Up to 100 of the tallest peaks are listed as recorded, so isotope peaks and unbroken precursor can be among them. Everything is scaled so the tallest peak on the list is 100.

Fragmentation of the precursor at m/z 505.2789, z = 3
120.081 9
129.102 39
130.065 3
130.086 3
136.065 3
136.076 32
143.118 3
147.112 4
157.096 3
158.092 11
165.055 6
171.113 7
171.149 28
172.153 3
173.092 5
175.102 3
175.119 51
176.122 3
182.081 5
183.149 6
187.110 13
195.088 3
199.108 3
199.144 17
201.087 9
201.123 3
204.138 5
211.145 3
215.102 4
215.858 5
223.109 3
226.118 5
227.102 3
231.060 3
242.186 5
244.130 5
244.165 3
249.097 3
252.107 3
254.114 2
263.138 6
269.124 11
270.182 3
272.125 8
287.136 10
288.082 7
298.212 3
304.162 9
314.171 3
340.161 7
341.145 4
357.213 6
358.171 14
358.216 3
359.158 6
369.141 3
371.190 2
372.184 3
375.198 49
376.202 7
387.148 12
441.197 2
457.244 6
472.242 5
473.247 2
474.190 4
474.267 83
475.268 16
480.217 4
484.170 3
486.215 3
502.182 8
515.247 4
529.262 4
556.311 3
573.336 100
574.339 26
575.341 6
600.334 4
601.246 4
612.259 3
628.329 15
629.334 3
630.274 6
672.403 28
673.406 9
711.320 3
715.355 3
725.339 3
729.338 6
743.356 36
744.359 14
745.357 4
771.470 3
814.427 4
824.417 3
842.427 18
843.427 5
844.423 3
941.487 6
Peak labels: 129.102 [int. GV-CO] | 143.118 [int. VA-CO] | 157.096 [int. GV] | 158.092 [y1-NH3] | 171.113 [int. VA] | 171.149 [int. VV-CO] | 172.153 [int. VV-CO iso1] | 173.092 [int. AE-CO] | 175.119 [y1] | 176.122 [y1 iso1] | 187.110 [int. VD-CO] | 199.144 [int. VV] | 201.087 [int. AE] | 215.102 [int. VD] | 231.060 [int. DD] | 242.186 [b2] | 244.130 [int. KD] | 270.182 [int. VVA] | 272.125 [int. DGV] | 287.136 [y2-NH3] | 288.082 [int. DDG] | 298.212 [int. VVV] | 304.162 [y2] | 314.171 [int. VDV] | 357.213 [b3] | 358.171 [y3-NH3] | 358.216 [b3 iso1] | 359.158 [int. KDD] | 371.190 [int. GVDV] | 372.184 [b7 2+] | 375.198 [y3] | 376.202 [y3 iso1] | 387.148 [int. DDGV] | 457.244 [y4-NH3] | 472.242 [b4] | 473.247 [b4 iso1] | 474.267 [y4] | 475.268 [y4 iso1] | 529.262 [b5] | 556.311 [y5-NH3] | 573.336 [y5] | 574.339 [y5 iso1] | 575.341 [y5 iso2] | 600.334 [a6] | 628.329 [b6] | 629.334 [b6 iso1] | 672.403 [y6] | 673.406 [y6 iso1] | 725.339 [b7-H2O] | 743.356 [b7] | 744.359 [b7 iso1] | 745.357 [b7 iso2] | 771.470 [y7] | 814.427 [a8] | 824.417 [b8-H2O] | 842.427 [b8] | 843.427 [b8 iso1] | 941.487 [b9]
Sequences that fit:
- LKDDGVDVVVVAER | 98%
Molecular formula: C65H112N18O23; Bond coverage: 12 of 13; Measured neutral mass: 1512.815 Da; Order not fixed by the main ion series: L1-K2

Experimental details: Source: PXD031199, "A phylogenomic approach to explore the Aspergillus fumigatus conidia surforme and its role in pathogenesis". Experimental condition: material: conidial surface peptides (trypsin shaving); medium: potato dextrose agar. Digested with trypsin. Spectrometer: Q Exactive HF.